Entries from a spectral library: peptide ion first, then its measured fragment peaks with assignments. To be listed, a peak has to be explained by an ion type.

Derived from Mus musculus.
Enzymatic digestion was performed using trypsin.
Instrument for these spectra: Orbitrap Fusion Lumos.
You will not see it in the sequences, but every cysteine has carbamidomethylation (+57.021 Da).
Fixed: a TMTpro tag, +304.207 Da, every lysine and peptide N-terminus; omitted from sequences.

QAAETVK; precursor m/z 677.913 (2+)
302.135: 4 = internal-AET
305.214: 47 = tag ion
373.171: 5 = internal-AAET
405.277: 29 = a1
433.272: 99 = b1
451.319: 100 = y1
476.314: 10 = a2
504.309: 58 = b2
547.352: 13 = a3
550.387: 48 = y2
575.346: 48 = b3
651.435: 33 = y3
687.358: 3 = b4-NH3
704.388: 66 = b4
762.468: 6 = y4-H2O
777.440: 9 = a5
780.476: 19 = y4
787.426: 16 = b5-H2O
805.435: 53 = b5
851.514: 15 = y5
876.508: 9 = a6
886.492: 10 = b6-H2O
904.503: 19 = b6
922.550: 16 = y6
Probability correct: 99%